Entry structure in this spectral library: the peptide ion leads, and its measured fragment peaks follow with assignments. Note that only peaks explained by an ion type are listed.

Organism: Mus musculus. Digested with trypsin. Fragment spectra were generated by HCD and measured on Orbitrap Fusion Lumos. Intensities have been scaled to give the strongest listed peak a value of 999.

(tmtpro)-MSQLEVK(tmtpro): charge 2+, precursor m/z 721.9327
102.055	45	imm(E)
305.215	490	intact tag
408.262	166	a1
436.256	455	b1
451.320	999	y1
523.289	125	b2
550.390	364	y2
623.353	109	a3
633.337	76	b3-H2O
651.346	339	b3
661.421	72	y3-H2O
679.431	304	y3
712.928	91	precursor-H2O^2
713.416	85	precursor-NH3^2
736.437	70	a4
764.432	275	b4
792.515	159	y4
865.482	62	a5
875.459	66	b5-H2O
893.474	853	b5
920.571	94	y5
964.547	98	a6
989.598	72	y6-H2O
992.540	457	b6
1007.608	359	y6
Confidence in the match: 0.99